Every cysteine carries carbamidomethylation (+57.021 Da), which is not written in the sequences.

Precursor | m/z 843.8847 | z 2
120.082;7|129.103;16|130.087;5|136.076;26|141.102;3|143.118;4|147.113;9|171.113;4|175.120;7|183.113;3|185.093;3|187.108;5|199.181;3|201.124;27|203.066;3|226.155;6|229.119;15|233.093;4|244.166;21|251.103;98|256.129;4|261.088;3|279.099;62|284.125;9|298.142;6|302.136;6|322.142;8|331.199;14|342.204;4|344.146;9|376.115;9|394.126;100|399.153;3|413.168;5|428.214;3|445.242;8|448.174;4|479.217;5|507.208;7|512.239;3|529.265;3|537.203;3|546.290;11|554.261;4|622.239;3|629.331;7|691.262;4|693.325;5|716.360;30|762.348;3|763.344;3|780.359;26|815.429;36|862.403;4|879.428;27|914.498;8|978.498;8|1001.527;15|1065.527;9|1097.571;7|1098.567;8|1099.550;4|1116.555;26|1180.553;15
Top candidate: DYDIDSVVSM[Oxidation]TNSPK (99%)
Mods: oxidation on M10 | Monoisotopic mass: 1685.7454 Da | Matched intensity: 87% | Taxon: Kuenenia stuttgartiensis | Stretches of unproven order: D1-Y2
Fragment ions: y1 at 147.113; y2 at 244.166; y3 at 331.199; y4 at 445.242; y5 at 546.290; y6 at 693.325; y7 at 780.359; y8 at 879.428; y9 at 978.498; y10 at 1065.527; y11 at 1180.553; b2 at 279.099; b3 at 394.126; b4 at 507.208; b5 at 622.239; y1-18 at 129.103; y1-17 at 130.087; y2-18 at 226.155; y4-17 at 428.214; y5-17 at 529.265; y6-64 at 629.331; y7-64 at 716.360; y7-18 at 762.348; y8-64 at 815.429; y8-17 at 862.403; y9-64 at 914.498; y10-64 at 1001.527; y11-64 at 1116.555; b2-18 at 261.088; b3-18 at 376.115; b6-18 at 691.262; a2 at 251.103; a4 at 479.217; int. SP at 185.093; int. SV at 187.108; int. DI-28 at 201.124; int. DS at 203.066; int. DI at 229.119; int. DSV-18 at 284.125; int. DSV at 302.136; int. DID at 344.146; imm(Y) at 136.076

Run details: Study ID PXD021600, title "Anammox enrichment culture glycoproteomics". The study covers Candidatus Kuenenia stuttgartensis and Candidatus Brocadia sapporoensis. The study characterises the surface-layer protein glycosylation of anammox bacteria, mainly Ca. Kuenenia stuttgartiensis, using a new untargeted glycoproteomics approach that bins glycan masses from high-resolution shotgun proteomics data. Enrichment culture biomass and a gel-isolated putative surface-layer protein of Ca. Brocadia sapporoensis were analysed. Conditions of this sample: material: enrichment culture biomass. Digestion enzyme: trypsin. Mass spectrometer Q Exactive, fragmentation HCD.